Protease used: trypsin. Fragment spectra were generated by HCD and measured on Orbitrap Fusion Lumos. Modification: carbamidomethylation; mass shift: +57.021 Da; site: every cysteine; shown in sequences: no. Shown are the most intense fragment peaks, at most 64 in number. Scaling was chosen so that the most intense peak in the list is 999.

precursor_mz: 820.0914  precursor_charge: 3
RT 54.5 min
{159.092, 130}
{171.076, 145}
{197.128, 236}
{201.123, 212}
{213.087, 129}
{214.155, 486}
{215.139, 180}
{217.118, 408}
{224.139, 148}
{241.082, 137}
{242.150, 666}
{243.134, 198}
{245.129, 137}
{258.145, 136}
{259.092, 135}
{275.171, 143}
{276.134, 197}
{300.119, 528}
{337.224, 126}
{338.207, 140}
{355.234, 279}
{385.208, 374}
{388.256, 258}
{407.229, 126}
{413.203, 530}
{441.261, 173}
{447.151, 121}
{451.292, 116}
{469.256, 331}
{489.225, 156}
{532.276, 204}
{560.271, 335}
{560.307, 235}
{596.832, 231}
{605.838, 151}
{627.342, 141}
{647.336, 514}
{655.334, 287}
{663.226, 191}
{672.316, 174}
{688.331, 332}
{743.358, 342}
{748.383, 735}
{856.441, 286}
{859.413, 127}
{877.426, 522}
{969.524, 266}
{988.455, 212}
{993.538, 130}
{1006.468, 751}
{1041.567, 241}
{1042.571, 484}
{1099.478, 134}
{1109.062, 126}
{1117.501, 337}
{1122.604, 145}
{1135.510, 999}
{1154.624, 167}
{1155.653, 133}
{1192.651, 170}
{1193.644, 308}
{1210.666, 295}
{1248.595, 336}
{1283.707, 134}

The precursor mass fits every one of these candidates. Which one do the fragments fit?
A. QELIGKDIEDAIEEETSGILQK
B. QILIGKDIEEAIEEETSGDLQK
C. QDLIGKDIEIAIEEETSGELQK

QILIGKDIEEAIEEETSGDLQK, candidate B.

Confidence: 99%
Peak labels:
- 214.155: a(2)
- 215.139: int. IE-CO
- 224.139: b(2)-H2O
- 241.082: int. EE-H2O
- 242.150: b(2)
- 243.134: int. IE
- 258.145: y(2)-NH3
- 259.092: int. EE
- 275.171: y(2)
- 337.224: b(3)-H2O
- 338.207: b(3)-NH3
- 355.234: b(3)
- 388.256: y(3)
- 451.292: b(4)-NH3
- 560.307: y(5)
- 596.832: b(11)-H2O++
- 605.838: b(11)++
- 647.336: y(6)
- 748.383: y(7)
- 859.413: y(8)-H2O
- 877.426: y(8)
- 988.455: y(9)-H2O
- 1006.468: y(9)
- 1109.062: y(20)++
- 1117.501: y(10)-H2O
- 1122.604: b(10)-NH3
- 1135.510: y(10)
- 1192.651: b(11)-H2O
- 1193.644: b(11)-NH3
- 1210.666: b(11)
- 1248.595: y(11)